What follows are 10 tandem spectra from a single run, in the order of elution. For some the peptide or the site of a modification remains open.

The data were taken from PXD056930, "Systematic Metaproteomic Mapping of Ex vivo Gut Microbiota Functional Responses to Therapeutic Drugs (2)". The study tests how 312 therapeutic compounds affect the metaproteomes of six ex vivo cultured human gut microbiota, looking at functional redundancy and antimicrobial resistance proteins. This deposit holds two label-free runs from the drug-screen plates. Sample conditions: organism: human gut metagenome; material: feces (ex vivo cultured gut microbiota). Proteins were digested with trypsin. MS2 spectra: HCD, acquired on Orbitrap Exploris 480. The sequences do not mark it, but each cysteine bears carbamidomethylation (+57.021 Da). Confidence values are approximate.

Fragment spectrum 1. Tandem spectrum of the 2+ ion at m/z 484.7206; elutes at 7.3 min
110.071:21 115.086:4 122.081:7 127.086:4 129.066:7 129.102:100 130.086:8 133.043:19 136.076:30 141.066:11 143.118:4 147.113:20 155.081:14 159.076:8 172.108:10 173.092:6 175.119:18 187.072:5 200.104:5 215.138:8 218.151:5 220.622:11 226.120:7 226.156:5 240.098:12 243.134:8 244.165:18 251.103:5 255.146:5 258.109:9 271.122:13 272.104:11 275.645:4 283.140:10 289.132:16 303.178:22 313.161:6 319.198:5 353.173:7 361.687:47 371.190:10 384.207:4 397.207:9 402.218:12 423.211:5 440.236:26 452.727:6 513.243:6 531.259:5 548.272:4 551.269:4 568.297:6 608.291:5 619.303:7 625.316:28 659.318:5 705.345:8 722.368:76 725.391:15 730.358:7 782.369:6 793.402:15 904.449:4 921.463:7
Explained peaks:
- y1, 147.11
- y2, 218.15
- y3, 319.20
- y6, 619.30
- y7, 782.37
- b2, 187.07
- y1-H2O, 129.10
- y1-NH3, 130.09
- a2, 159.08
- Y immonium, 136.08
Proposed peptide: ADYNDATAK
Confidence: highly likely, 85%

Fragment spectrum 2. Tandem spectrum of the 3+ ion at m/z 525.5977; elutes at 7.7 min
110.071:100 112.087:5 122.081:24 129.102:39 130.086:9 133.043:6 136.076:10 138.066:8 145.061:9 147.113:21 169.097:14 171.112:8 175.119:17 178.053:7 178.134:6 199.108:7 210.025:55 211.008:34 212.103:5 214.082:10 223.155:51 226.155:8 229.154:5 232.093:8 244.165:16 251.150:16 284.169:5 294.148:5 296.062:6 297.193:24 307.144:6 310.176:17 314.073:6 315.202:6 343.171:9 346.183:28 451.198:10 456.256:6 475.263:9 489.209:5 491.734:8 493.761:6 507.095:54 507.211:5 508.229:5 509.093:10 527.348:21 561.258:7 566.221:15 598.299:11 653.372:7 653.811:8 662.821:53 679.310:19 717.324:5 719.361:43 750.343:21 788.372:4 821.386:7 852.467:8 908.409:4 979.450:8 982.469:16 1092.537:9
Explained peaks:
- y1, 175.12
- y3, 346.18
- y7, 717.32
- y10, 982.47
- y10²⁺, 491.73
- y12²⁺, 598.30
- y13²⁺, 662.82
- y14²⁺, 719.36
- b2, 251.15
- b10²⁺, 493.76
- y13-H2O²⁺, 653.81
- a2, 223.16
- internal EGR, 343.17
- internal IEGR, 456.26
- H immonium, 110.07
- R-NH3 immonium, 112.09
Proposed peptide: HIEGRPPAGAQN(+0.98)GNR
Confidence: almost certain, 98%

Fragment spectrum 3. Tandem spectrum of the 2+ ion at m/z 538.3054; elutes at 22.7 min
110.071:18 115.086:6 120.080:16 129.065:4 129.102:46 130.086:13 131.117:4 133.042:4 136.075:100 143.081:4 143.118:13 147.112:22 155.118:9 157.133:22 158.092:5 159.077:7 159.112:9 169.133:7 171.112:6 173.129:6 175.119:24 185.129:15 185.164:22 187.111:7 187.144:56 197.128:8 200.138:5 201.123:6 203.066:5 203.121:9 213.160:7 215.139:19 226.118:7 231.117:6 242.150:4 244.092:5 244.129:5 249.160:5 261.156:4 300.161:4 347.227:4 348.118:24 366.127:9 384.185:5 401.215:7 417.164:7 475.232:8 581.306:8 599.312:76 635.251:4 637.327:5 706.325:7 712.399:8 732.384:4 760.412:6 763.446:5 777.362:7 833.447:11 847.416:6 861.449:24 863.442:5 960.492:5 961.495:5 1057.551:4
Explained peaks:
- y1, 147.11
- y3, 347.23
- y7, 760.41
- b2, 215.14
- y1-H2O, 129.10
- y1-NH3, 130.09
- b2-H2O, 197.13
- a2, 187.14
Proposed peptide: TLTADNITVK
Confidence: more likely than not, 65%

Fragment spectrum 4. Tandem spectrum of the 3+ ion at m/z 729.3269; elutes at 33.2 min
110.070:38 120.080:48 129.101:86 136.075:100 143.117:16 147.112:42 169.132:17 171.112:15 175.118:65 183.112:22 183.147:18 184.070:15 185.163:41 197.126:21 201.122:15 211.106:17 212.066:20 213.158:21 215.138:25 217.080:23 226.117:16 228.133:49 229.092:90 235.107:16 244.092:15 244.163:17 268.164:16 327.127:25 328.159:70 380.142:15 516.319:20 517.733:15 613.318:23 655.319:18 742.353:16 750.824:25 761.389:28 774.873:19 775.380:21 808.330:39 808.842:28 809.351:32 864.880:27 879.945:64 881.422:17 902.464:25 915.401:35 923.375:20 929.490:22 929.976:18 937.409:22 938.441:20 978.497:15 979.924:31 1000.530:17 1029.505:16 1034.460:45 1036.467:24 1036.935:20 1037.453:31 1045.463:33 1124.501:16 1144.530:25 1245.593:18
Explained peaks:
- y1, 175.12
- y8, 937.41
- y9, 1034.46
- y9²⁺, 517.73
- y14²⁺, 808.33
- y15²⁺, 864.88
- y16²⁺, 915.40
- y17²⁺, 979.92
- y18²⁺, 1036.94
- b2, 228.13
- b7, 809.35
- y10-H2O, 1144.53
- b2-NH3, 211.11
- internal PGA, 226.12
Proposed peptide: LNETLDTTNQPGATSEMWR and a sodium ion in place of a proton (+21.982 Da), position not fixed by the fragments
Confidence: highly likely, 90%

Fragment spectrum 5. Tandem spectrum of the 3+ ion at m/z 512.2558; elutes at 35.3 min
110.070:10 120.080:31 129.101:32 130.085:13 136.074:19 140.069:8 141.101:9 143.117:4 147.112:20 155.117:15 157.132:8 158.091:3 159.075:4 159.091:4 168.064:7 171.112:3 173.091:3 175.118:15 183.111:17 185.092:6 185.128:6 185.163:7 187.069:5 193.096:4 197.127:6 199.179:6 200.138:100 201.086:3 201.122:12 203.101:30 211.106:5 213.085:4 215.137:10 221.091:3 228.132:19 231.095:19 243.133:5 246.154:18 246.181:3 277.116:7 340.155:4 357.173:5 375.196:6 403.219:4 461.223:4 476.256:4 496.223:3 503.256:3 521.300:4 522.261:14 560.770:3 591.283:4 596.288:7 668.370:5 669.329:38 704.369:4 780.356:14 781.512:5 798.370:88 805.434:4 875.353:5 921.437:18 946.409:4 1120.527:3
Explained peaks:
- y1, 147.11
- y2, 246.18
- y5, 521.30
- y6, 668.37
- y7, 805.43
- y7²⁺, 403.22
- y9²⁺, 503.26
- y10, 1120.53
- y10²⁺, 560.77
- y11²⁺, 596.29
- b2, 231.10
- y1-H2O, 129.10
- y1-NH3, 130.09
- b2-H2O, 213.09
- a2, 203.10
- internal GFAV, 375.20
- H immonium, 110.07
- F immonium, 120.08
Proposed peptide: TEIADAEHFGFAVK
Confidence: almost certain, 99%

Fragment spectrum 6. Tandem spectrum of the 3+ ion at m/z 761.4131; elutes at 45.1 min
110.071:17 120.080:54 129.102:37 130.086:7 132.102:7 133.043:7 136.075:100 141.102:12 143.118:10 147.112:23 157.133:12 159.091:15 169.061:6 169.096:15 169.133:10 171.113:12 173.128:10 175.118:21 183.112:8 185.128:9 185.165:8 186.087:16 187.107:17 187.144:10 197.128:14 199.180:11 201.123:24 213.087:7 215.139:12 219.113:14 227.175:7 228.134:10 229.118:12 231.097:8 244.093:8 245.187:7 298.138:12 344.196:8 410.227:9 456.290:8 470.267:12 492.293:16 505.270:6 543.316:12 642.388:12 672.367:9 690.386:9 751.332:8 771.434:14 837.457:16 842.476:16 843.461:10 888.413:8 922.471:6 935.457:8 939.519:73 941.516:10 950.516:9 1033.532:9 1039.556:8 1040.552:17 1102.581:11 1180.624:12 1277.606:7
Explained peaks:
- y1, 175.12
- y4, 456.29
- y5, 543.32
- y6, 642.39
- y7, 771.43
- y8, 842.48
- y9, 939.52
- y9²⁺, 470.27
- y10, 1102.58
- b4, 492.29
- b6, 690.39
- b7, 837.46
- b10, 1180.62
- b6-H2O, 672.37
- b7-H2O²⁺, 410.23
- internal PA-CO, 141.10
- internal LA-CO, 157.13
- internal PA, 169.10
- internal LA, 185.13
- internal VS, 187.11
- internal IT-CO, 187.14
- internal IT-H2O, 197.13
- internal LI-CO, 199.18
- internal EV-CO, 201.12
- internal TE-H2O, 213.09
- internal IT, 215.14
- internal LI, 227.18
- internal EV, 229.12
- internal TE, 231.10
- internal PAE, 298.14
- H immonium, 110.07
- F immonium, 120.08
- Y immonium, 136.08
Proposed peptide: HLIQPTFITEYPAEVSPLAR
Confidence: almost certain, 99%

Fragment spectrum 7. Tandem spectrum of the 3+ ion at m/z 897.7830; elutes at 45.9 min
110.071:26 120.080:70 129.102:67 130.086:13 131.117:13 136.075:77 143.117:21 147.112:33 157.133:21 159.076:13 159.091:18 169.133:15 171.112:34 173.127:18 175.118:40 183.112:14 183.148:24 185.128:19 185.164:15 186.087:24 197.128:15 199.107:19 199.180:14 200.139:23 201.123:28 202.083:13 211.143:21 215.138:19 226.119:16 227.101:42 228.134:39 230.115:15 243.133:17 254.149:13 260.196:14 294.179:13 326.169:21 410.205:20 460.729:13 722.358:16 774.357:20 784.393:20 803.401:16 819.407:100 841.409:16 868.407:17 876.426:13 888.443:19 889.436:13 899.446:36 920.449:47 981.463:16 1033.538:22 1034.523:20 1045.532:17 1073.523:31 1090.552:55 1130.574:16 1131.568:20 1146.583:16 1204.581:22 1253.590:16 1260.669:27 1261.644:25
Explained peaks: no ion series assigned
Proposed peptide: not identified

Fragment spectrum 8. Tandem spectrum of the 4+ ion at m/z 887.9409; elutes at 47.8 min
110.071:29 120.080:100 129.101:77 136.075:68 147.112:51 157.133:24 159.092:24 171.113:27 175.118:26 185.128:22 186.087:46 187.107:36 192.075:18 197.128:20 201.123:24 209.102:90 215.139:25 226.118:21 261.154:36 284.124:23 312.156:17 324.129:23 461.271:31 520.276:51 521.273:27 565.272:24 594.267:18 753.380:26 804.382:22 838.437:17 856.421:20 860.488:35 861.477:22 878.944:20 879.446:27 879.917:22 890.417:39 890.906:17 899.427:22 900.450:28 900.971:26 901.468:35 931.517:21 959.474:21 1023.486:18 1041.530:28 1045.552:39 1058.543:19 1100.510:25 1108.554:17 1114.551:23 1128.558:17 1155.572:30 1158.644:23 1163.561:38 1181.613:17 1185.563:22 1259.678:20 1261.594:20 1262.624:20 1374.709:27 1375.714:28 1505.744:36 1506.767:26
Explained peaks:
- y1, 147.11
- y3, 261.15
- y5, 461.27
- y9, 860.49
- y10, 931.52
- y11, 1045.55
- y12, 1158.64
- y13, 1259.68
- y14, 1374.71
- y15, 1505.74
- y15²⁺, 753.38
- y21²⁺, 1041.53
- b2, 209.10
- b3, 324.13
- b6, 565.27
- y1-H2O, 129.10
- y2-NH3, 187.11
- b12-NH3, 1163.56
- b17-NH3²⁺, 804.38
- b19-NH3²⁺, 890.42
- internal GL, 171.11
- internal NA, 186.09
- internal TL-H2O, 197.13
- internal SI, 201.12
- internal TL, 215.14
- H immonium, 110.07
- F immonium, 120.08
- y14 isotope, 1375.71
Proposed peptide: AHDAGLKGTLTDNGDGTATFVMDTLNAGDKVSIGGK with an M+1 precursor
Confidence: more likely than not, 75%
Lower-ranked matches: AHDAGLKGTLTDN(+0.98)GDGTATFVMDTLNAGDKVSIGGK (less likely, 15%)

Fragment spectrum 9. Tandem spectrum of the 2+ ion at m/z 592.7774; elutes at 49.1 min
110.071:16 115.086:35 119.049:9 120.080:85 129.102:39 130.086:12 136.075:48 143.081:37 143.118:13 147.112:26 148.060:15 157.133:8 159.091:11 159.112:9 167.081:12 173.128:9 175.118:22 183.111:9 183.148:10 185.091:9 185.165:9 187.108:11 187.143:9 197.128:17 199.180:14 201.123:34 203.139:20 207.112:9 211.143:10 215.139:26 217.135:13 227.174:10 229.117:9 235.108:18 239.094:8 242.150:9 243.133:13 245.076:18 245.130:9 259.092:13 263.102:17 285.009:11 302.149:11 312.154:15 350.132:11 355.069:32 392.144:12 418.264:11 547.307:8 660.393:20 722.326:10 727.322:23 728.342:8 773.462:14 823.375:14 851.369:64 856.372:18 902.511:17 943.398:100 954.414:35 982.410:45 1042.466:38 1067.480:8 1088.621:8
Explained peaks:
- y2, 203.14
- y6, 727.32
- y7, 856.37
- y8, 943.40
- y9, 1042.47
- b2, 143.08
- b3, 242.15
- b7, 722.33
- b8, 851.37
- b9, 982.41
- a2, 115.09
- a8, 823.38
- a9, 954.41
Proposed peptide: AAVSEIEEMLA and a sodium ion in place of a proton (+21.982 Da), position not fixed by the fragments
Confidence: highly likely, 90%

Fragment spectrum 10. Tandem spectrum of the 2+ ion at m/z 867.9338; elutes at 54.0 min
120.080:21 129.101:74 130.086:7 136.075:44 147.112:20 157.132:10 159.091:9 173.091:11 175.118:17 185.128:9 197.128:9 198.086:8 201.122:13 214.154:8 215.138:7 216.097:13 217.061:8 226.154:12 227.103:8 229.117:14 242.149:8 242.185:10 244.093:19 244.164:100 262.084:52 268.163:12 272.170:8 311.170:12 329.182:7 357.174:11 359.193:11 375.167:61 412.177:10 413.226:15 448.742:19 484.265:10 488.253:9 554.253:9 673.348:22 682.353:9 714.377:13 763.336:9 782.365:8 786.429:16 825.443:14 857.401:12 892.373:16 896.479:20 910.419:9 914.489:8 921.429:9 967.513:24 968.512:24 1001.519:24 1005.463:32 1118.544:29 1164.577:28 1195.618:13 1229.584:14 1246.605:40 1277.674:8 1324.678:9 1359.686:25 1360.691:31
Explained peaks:
- y1, 175.12
- y6, 763.34
- y7, 892.37
- y8, 1005.46
- y9, 1118.54
- y10, 1246.61
- y11, 1359.69
- b2, 262.08
- b3, 375.17
- b4, 488.25
- y10-NH3, 1229.58
- b2-CH4SO, 198.09
- b3-CH4SO, 311.17
- b7-NH3, 825.44
- y11 isotope, 1360.69
Proposed peptide: M(+15.99)NLIQILEQEEMAR with an M+1 precursor
Confidence: almost certain, 99%